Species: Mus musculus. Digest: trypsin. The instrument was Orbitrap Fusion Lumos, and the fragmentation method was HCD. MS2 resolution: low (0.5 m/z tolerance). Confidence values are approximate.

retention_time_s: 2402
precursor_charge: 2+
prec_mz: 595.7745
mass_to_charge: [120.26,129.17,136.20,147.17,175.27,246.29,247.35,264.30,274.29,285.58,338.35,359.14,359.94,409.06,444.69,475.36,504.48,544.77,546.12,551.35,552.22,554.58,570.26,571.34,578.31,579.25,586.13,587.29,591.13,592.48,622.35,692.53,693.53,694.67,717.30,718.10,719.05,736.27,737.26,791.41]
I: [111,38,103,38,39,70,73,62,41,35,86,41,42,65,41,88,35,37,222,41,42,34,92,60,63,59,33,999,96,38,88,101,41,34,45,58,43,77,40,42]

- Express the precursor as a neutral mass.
  1189.534 Da, from (m/z − 1.00728) × 2.

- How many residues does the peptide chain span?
  Length: 8 residues.

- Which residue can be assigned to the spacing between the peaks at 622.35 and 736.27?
  The separation is 113.92, consistent with asparagine (N) at residue mass 114.04.

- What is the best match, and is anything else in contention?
  QYYNFHYR, probability 0.99

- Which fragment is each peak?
  120.26 -> imm F, 136.20 -> imm Y, 175.27 -> y1, 264.30 -> a2, 274.29 -> b2-H2O, 338.35 -> y2, 475.36 -> y3, 551.35 -> b4-H2O, 552.22 -> b4-NH3, 622.35 -> y4, 736.27 -> y5, 737.26 -> y5 13C